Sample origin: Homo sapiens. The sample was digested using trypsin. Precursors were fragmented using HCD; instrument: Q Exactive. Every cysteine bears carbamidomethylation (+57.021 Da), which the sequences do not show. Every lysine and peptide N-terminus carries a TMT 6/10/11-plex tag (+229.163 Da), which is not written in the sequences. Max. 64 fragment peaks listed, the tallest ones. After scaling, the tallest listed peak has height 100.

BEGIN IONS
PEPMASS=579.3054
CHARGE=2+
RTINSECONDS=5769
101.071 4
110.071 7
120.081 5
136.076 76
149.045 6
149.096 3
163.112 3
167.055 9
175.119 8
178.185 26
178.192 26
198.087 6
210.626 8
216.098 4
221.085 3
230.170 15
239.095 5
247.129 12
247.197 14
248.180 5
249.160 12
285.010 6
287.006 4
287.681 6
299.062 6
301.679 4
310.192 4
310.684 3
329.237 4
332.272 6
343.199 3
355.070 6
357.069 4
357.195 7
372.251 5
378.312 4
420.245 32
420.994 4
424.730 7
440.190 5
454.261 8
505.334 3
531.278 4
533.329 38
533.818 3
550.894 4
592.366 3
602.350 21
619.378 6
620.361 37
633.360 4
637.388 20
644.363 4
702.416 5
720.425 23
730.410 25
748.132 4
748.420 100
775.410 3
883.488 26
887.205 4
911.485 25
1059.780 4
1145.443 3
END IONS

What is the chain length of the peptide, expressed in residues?
7 amino acid residues.

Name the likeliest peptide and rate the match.
W[Trp->Kynurenin]LSQYID (confidence 90%)

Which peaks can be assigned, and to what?
y2 +ID 247.129; b1 +W[Trp->Kynurenin] 420.245; b2 +L 533.329; b3 +S 620.361; b4 +Q 748.420; b5 +Y 911.485; b3-H2O 602.350; b4-H2O 730.410; a2 505.334; a3 592.366; a4 720.425; a5 883.488; internal-SQ-H2O 198.087; internal-SQ 216.098; immonium Q 101.071; immonium Y 136.076; whole tag 230.170